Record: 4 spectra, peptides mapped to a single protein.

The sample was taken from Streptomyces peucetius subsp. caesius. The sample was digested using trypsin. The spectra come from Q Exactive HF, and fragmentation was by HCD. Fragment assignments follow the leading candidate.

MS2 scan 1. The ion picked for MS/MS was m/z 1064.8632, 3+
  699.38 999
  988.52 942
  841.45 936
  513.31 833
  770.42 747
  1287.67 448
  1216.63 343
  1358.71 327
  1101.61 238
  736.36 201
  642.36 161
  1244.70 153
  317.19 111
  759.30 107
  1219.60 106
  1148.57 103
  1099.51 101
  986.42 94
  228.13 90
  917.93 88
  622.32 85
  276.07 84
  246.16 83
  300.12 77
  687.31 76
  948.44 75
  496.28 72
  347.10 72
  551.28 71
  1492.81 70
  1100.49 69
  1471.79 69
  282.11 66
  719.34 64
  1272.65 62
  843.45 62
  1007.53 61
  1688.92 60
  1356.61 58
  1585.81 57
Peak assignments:
- y2 +AR, 246.16
- y3 +A, 317.19
- y5 +PV, 513.31
- y6 +E, 642.36
- y7 +G, 699.38
- y8 +A, 770.42
- y9 +A, 841.45
- y10 +F, 988.52
- y11 +L, 1101.61
- y12 +D, 1216.63
- y13 +A, 1287.67
- y14 +A, 1358.71
- y15 +L, 1471.79
- b5, 551.28
- b6 +A, 622.32
- b7 +N, 736.36
- b9 +PD, 948.44
- b11 +SL, 1148.57
- b12 +A, 1219.60
- b17²⁺, 917.93
- y5-NH3, 496.28
- b7-NH3, 719.34
- internal-LN, 228.13
- internal-C(+57.02)D, 276.07
- internal-PDS-H2O, 282.11
- internal-PDS, 300.12
- internal-AC(+57.02)D, 347.10
Possible sequences:
  AKYTSANPDSLAC(+57.02)DLNLAADLFAAGEPVAAR (confidence 0.99)

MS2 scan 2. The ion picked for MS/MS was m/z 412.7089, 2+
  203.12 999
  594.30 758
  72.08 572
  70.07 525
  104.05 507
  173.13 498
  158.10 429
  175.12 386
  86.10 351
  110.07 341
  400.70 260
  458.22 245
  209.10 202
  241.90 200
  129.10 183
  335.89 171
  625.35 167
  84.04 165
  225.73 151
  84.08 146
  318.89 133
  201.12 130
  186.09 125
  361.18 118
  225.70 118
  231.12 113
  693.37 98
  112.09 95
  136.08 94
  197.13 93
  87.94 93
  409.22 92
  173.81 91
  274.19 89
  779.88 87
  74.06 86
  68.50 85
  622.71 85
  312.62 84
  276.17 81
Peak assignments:
- y1 +R, 175.12
- y3 +YA, 409.22
- y5 +GQ, 594.30
- y6 +V, 693.37
- b2 +MV, 231.12
- a2, 203.12
- imm(V), 72.08
- imm(Q-NH3), 84.04
- imm(M), 104.05
- imm(R-NH3), 112.09
- imm(Y), 136.08
Possible sequences:
  MVGQYAR (confidence 0.85)

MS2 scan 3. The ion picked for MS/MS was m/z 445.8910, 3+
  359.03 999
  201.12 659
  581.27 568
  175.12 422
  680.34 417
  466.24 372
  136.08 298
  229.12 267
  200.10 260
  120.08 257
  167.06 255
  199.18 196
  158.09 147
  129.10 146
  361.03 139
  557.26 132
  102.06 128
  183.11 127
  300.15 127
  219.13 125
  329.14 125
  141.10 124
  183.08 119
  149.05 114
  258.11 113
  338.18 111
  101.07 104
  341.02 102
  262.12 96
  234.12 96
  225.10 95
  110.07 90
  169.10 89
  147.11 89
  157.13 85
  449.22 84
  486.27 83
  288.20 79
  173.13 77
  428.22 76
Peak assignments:
- y1 +R, 175.12
- y2 +Y, 338.18
- y3 +Q, 466.24
- y4 +D, 581.27
- y5 +V, 680.34
- b2 +DL, 229.12
- b3 +A, 300.15
- b4 +Q, 428.22
- b5 +E, 557.26
- y1-NH3, 158.09
- y3-NH3, 449.22
- a2, 201.12
- internal-AQ, 200.10
- internal-QE, 258.11
- internal-AQE, 329.14
- imm(Q), 101.07
- imm(E), 102.06
- imm(Y), 136.08
Possible sequences:
  DLAQEVVDQYR (confidence 0.99)

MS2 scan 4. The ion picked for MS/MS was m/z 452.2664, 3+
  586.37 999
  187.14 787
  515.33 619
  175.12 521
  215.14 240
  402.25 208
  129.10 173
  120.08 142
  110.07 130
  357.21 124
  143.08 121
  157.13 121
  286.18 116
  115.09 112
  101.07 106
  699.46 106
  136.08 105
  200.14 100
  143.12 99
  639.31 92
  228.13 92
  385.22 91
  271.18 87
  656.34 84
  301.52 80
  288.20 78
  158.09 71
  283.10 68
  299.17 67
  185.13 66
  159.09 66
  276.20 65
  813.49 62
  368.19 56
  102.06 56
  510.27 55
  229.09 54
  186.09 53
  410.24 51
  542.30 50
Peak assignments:
- y1 +R, 175.12
- y2 +L, 288.20
- y3 +N, 402.25
- y4 +L, 515.33
- y5 +A, 586.37
- y6 +L, 699.46
- y7 +N, 813.49
- b2 +TL, 215.14
- b3 +A, 286.18
- b4 +A, 357.21
- b6 +AN, 542.30
- b7 +N, 656.34
- y1-NH3, 158.09
- y2-NH3, 271.18
- y3-NH3, 385.22
- b5-H2O, 410.24
- b7-NH3, 639.31
- a2, 187.14
- internal-AA-CO, 115.09
- internal-AA, 143.08
- internal-LA-CO, 157.13
- internal-LA, 185.13
- internal-AN, 186.09
- internal-NL-CO, 200.14
- internal-NL, 228.13
- internal-NN, 229.09
- internal-NLA, 299.17
Possible sequences:
  TLAAANNLALNLR (confidence 0.99)

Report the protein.
FxSxx-COOH system tetratricopeptide repeat protein (fxsT, A0ABY6I2X8).

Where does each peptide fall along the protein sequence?
TLAAANNLALNLR (1001-1013), MVGQYAR (1014-1020), AKYTSANPDSLACDLNLAADLFAAGEPVAAR (1118-1148), DLAQEVVDQYR (1149-1159).

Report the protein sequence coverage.
62 out of 1313 residues (5%).